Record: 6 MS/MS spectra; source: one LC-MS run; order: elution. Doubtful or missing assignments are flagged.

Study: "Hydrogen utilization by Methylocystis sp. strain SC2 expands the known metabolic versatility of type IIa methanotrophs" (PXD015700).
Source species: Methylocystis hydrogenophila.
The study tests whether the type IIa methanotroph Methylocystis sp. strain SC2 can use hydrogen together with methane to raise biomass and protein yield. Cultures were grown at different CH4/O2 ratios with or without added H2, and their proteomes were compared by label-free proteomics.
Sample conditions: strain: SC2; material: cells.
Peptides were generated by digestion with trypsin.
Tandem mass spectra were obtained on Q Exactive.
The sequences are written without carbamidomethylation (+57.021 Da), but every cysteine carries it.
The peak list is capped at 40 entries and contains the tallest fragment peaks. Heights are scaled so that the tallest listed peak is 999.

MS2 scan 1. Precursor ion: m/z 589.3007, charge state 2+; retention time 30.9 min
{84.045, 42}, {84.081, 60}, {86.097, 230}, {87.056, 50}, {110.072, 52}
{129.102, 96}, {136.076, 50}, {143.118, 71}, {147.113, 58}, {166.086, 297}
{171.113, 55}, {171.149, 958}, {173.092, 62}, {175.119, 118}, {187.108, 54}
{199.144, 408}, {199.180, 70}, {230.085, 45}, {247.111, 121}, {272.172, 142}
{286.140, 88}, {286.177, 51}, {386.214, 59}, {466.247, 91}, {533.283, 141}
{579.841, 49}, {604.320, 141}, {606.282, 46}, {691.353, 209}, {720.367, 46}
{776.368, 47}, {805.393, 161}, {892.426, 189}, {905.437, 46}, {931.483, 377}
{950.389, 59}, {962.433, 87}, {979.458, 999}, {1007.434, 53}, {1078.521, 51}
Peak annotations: y(1) (175.119), y(2) (272.172), y(3) (386.214), y(4) (533.283), y(5) (604.320), b(2) (199.144), b(3) (286.177), b(9) (905.437), a(2) (171.149), immonium N (87.056)
Proposed peptide: VVSTDAAFNPR picked at isotope +1
Chance of being right: 85%
Also possible: VVSTDAAFN(+0.98)PR, 5%
The extra dalton could be deamidation or an isotope peak.
Calculated mass: 1175.5935 Da
Bond coverage: 7 of 10
Observed mass: 1176.587 Da (M+1 peak)

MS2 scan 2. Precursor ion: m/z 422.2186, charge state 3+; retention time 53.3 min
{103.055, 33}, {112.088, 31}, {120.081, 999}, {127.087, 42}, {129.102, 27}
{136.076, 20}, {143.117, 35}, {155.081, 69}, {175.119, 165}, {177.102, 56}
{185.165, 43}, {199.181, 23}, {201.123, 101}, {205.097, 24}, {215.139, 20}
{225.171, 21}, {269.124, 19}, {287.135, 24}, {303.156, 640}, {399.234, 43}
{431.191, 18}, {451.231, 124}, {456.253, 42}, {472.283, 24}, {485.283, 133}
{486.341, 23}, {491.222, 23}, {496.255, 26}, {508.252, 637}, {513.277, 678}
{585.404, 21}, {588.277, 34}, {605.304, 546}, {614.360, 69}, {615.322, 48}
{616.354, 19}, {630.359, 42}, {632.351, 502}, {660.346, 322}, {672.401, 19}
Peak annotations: y(1) (175.119), y(3) (451.231), y(4) (508.252), y(5) (605.304), y(5)^2 (303.156), b(3) (399.234), b(4) (456.253), b(5) (513.277), b(6) (660.346), y(2)-NH3 (287.135), y(4)-NH3 (491.222), y(5)-NH3 (588.277), b(2)-NH3^2 (120.081), b(5)-NH3 (496.255), a(5) (485.283), a(6) (632.351), PG-CO internal (127.087), PG internal (155.081), GF-CO internal (177.102), GF internal (205.097), PGFE internal (431.191), immonium R-NH3 (112.088)
Proposed peptide: RVE(+14.02)GGFPGFER
Chance of being right: 55%
Also possible: R(+14.02)VEGGFPGFER, 35%
Same sequence; the site is what is uncertain.
Observed mass: 1263.634 Da

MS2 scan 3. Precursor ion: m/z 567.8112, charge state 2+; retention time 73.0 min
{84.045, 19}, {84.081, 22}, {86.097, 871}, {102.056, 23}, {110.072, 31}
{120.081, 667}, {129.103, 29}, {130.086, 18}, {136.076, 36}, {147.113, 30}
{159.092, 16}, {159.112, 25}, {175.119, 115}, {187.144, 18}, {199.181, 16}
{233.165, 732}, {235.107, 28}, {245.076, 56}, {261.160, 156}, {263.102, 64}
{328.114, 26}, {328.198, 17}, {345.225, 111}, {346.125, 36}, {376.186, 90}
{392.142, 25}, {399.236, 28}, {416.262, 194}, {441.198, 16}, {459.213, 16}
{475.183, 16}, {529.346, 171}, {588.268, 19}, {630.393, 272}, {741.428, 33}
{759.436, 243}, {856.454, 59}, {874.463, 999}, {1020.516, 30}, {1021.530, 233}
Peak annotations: -
Proposed peptide: no peptide assigned
Observed mass: 1133.608 Da

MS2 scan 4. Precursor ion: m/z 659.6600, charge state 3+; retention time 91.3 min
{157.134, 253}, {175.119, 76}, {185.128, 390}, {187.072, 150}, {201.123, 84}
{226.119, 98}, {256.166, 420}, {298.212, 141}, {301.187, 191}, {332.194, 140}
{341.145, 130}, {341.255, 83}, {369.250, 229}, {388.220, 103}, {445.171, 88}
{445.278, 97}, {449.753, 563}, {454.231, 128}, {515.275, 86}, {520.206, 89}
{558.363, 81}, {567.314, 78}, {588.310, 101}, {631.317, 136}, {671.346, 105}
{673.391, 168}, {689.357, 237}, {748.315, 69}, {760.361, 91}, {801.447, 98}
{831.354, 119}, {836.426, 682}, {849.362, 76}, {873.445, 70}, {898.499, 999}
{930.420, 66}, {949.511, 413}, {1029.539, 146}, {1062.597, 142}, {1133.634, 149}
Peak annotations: y(3) (332.194), y(4) (445.278), y(5) (558.363), y(6) (673.391), y(7) (801.447), y(8) (898.499), y(8)^2 (449.753), y(9) (1029.539), y(9)^2 (515.275), y(15)^2 (836.426), b(5) (520.206), b(7) (748.315), b(8) (849.362), y(2)-NH3 (201.123), b(8)-H2O (831.354), b(9)-H2O (930.420), PQ internal (226.119), PQD internal (341.145), PQDL internal (454.231), PQDLI internal (567.314)
Proposed peptide: MSSVDIDTVMPQDLINAK
Chance of being right: 99%
Calculated mass: 1975.9595 Da
Bond coverage: 11 of 17
Observed mass: 1975.958 Da

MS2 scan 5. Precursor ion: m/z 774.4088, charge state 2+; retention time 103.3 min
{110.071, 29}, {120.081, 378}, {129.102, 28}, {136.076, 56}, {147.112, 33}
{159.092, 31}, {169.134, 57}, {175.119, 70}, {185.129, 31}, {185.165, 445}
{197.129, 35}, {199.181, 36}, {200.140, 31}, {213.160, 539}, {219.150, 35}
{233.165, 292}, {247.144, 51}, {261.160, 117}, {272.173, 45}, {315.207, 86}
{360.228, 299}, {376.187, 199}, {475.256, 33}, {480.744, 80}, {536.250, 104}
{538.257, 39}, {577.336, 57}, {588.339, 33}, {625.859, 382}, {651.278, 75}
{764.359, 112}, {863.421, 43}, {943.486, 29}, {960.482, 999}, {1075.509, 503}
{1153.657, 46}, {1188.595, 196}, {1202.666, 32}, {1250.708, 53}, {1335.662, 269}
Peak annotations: -
Proposed peptide: none found
Observed mass: 1546.803 Da

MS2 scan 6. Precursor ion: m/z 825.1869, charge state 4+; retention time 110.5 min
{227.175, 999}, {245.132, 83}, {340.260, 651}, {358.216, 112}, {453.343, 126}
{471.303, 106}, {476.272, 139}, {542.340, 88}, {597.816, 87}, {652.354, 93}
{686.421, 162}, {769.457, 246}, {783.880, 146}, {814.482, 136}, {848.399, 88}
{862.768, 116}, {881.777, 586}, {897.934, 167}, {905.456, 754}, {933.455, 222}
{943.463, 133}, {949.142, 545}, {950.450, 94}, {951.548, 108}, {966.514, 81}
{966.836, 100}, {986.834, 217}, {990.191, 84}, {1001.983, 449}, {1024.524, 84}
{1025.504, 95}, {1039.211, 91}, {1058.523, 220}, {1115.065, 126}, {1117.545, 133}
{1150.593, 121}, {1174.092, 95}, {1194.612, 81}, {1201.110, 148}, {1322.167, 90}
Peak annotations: -
Proposed peptide: unknown
Observed mass: 3296.718 Da